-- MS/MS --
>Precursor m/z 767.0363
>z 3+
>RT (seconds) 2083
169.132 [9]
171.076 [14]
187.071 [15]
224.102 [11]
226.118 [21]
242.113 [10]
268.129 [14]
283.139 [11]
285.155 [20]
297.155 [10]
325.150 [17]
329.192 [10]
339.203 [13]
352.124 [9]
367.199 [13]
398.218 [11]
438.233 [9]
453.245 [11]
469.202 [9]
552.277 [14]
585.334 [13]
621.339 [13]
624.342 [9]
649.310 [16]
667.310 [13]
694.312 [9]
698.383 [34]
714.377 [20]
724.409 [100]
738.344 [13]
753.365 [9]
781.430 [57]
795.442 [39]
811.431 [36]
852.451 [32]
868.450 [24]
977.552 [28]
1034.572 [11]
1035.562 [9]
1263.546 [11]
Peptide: GEGGPP(+15.99)GVAGPP(+15.99)GGSGPAGP(+15.99)P(+15.99)GPQGVK (less likely, 15%); GEGGPP(+15.99)GVAGPP(+15.99)GGSGP(+15.99)AGPP(+15.99)GPQGVK (less likely, 10%); GEGGPP(+15.99)GVAGP(+15.99)P(+15.99)GGSGPAGPP(+15.99)GPQGVK (less likely, 5%)
The doubt is over which residue is modified.
Labelled peaks (first sequence):
811.431: y8
698.383: y7
868.450: y9
226.118: AGP internal
285.155: QGV internal
325.150: GGPP(+15.99) internal
187.071: b2
552.277: P(+15.99)GPQGV internal
268.129: GPP(+15.99) internal
738.344: b9
585.334: y6
367.199: PP(+15.99)GV internal
667.310: b8
1263.546: b16
283.139: GPQ internal
224.102: SGP-H2O internal
242.113: SGP internal
438.233: PP(+15.99)GVA internal
469.202: PP(+15.99)GGSG internal

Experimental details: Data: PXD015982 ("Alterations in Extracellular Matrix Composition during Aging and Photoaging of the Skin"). The sample was obtained from Homo sapiens. Sample details: material: skin, inner arm (sun-protected); extract: insoluble ECM fraction (CNBr digest). Digest: trypsin. Acquisition was done on LTQ Orbitrap Velos.